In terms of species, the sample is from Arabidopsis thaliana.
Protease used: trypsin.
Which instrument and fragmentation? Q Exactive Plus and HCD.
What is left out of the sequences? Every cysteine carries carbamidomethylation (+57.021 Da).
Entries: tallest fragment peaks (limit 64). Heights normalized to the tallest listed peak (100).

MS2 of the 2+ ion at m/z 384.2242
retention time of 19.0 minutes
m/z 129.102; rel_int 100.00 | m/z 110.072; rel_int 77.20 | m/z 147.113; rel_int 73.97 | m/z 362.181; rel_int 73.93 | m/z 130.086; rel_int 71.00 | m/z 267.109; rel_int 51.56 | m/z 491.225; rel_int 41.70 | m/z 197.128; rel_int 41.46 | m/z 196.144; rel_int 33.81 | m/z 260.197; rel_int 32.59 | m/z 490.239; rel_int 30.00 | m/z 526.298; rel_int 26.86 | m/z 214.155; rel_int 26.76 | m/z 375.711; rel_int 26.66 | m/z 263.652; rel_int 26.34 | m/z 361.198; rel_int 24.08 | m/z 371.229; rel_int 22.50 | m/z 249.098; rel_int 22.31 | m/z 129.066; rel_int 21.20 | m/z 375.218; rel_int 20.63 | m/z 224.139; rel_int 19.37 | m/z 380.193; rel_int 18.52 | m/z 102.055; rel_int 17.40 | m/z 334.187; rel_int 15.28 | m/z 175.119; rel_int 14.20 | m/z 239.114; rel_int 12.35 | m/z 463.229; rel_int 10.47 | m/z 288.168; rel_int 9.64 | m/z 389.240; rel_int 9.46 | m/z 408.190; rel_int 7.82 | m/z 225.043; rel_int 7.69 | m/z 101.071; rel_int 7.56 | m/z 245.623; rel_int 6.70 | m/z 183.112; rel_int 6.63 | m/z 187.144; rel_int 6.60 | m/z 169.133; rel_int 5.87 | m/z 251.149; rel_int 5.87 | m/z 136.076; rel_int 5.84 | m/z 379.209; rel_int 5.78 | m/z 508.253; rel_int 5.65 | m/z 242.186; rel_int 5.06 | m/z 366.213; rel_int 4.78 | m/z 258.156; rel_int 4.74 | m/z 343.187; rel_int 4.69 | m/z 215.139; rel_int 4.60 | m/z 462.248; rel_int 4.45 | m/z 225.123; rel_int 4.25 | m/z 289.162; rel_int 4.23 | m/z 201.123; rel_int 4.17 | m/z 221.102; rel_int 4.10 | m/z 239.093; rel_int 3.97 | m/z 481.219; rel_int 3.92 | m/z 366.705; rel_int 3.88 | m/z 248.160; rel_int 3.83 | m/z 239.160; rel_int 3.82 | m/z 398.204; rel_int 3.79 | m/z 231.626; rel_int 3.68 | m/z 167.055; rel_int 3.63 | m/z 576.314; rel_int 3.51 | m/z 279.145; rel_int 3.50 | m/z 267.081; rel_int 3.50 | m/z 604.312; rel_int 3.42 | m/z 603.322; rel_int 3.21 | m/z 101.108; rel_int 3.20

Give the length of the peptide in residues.
A total of 7 residues.

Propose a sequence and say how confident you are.
GALHELK (high)

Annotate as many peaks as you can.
{"a2": 101.071, "immonium K": 101.108, "immonium E": 102.055, "immonium H": 110.072, "b2": 129.066, "y1-H2O": 129.102, "y1-NH3": 130.086, "y1": 147.113, "a3": 214.155, "b3-H2O": 224.139, "internal HE-CO": 239.114, "y2-H2O": 242.186, "b5-H2O²⁺": 245.623, "internal HE-H2O": 249.098, "internal LH": 251.149, "y2": 260.197, "y4²⁺": 263.652, "internal HE": 267.109, "b4-H2O": 361.198, "internal LHE-H2O": 362.181, "y3-H2O": 371.229, "precursor-H2O²⁺": 375.218, "precursor-NH3²⁺": 375.711, "b4": 379.209, "internal LHE": 380.193, "y3": 389.240, "b5-H2O": 490.239, "b5": 508.253, "y4": 526.298, "b6-H2O": 603.322}

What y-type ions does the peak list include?
y1, y2, y3 and y4.